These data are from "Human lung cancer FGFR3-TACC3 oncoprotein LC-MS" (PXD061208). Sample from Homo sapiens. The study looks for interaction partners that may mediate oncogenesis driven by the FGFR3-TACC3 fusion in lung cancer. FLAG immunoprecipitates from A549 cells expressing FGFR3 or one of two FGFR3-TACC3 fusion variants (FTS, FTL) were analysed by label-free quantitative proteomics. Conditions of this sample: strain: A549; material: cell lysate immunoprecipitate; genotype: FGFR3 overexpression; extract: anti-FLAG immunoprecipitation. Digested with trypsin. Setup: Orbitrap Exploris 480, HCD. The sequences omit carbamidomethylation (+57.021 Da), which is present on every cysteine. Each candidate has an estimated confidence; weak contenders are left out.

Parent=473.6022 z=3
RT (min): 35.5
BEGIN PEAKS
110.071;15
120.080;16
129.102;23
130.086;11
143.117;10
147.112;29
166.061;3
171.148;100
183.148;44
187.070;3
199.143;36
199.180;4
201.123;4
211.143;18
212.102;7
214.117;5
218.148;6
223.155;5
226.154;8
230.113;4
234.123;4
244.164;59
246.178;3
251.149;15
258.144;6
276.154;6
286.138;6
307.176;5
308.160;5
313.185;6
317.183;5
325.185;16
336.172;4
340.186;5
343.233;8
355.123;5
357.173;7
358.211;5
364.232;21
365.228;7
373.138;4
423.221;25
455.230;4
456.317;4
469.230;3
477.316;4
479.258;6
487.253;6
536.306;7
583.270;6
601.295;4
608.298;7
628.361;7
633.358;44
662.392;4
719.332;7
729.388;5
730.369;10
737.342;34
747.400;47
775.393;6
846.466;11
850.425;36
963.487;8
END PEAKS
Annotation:
| m/z | ion |
|---|---|
| 147.112 | y1 |
| 244.164 | y2 |
| 343.233 | y3 |
| 456.317 | y4 |
| 628.361 | y6 |
| 364.232 | b3 |
| 477.316 | b4 |
| 662.392 | b6 |
| 963.487 | b9 |
| 129.102 | y1-H2O |
| 130.086 | y1-NH3 |
| 226.154 | y2-H2O |
| 199.180 | a2 |
| 286.138 | internal GDI |
| 110.071 | Imm-H |
Sequence: ILHLQGEGDIVPK
Conf.: 0.98
Not ruled out: none
Modified residues: none | Theoretical neutral mass: 1417.7929 Da | Share of listed intensity explained: 25% | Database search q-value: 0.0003 | Species: Homo sapiens | Observed mass: 1417.785 Da | Order not shown by the fragments: I1-H3, Q5-G6, G8-D9
Further peaks fit a co-eluting peptide: VVNPLFEK, charge 2, m/z 473.27; its peaks: b2 199.143, y2 276.154, b3 313.185, y3 423.221, y4 536.306, y5 633.358, y6 747.400, y7 846.466